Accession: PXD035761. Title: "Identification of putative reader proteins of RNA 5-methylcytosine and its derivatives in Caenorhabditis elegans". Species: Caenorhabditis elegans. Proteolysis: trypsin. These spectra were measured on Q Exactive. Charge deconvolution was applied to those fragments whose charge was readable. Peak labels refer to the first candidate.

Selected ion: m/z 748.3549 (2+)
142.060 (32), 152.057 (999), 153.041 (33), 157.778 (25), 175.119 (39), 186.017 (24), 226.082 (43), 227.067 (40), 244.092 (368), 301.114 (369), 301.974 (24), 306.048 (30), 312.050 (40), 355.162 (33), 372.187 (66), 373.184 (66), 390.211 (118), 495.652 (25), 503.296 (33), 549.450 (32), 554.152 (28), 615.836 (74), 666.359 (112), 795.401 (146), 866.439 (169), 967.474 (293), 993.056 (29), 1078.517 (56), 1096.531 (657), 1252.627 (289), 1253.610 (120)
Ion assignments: {"175.119": "y1", "226.082": "b2-H2O", "227.067": "b2-NH3", "244.092": "b2", "301.114": "b3", "373.184": "y3-NH3", "390.211": "y3", "503.296": "y4", "666.359": "y5", "795.401": "y6", "866.439": "y7", "1078.517": "y9-H2O", "1096.531": "y9", "1252.627": "y11"}
Proposed sequence: DQGVETAEYISQR
ID confidence: 0.99
Close rivals: n/a
Modifications: none | Precursor mass error: +0.1 ppm | Intensity explained: 57% | Bond coverage: 9 of 12 | Organism: Caenorhabditis elegans | Order not shown by the fragments: D1-Q2, E5-T6, S11-Q12